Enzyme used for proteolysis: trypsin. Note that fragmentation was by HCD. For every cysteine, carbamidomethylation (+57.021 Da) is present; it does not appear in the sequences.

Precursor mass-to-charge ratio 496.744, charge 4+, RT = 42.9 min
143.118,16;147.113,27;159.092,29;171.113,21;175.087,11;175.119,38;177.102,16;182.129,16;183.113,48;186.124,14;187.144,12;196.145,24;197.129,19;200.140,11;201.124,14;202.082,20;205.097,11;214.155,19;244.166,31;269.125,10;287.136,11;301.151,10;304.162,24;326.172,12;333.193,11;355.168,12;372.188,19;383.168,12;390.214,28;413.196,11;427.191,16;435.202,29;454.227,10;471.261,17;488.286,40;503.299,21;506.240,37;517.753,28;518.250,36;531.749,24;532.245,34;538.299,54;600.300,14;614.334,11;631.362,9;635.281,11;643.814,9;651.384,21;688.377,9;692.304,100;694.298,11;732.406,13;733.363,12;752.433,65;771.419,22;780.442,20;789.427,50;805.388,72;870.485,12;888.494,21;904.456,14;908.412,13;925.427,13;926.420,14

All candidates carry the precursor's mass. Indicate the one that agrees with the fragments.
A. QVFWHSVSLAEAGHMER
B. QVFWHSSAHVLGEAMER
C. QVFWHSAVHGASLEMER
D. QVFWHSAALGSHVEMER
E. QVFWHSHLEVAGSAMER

Candidate B: QVFWHSSAHVLGEAMER. b and y ions matched to peaks: 6 for A, 10 for B, 6 for C, 6 for D and 7 for E.

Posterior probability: 0.99
Ion assignments: 159.092: imm W; 175.119: y1; 200.140: a2; 287.136: y2-NH3; 304.162: y2; 383.168: internal HSSA; 435.202: y3; 506.240: y4; 531.749: b9-H2O^2; 532.245: b9-NH3^2; 600.300: y11^2; 635.281: y5; 643.814: y12^2; 692.304: y6; 805.388: y7; 904.456: y8; 925.427: b8-H2O; 926.420: b8-NH3
Probable second peptide in the scan: VASNVEVGTQLGWK (3+), giving 147.113: y1; 171.113: b2; 333.193: y2; 372.188: b4; 390.214: y3; 503.299: y4; 631.362: y5; 732.406: y6; 789.427: y7; 888.494: y8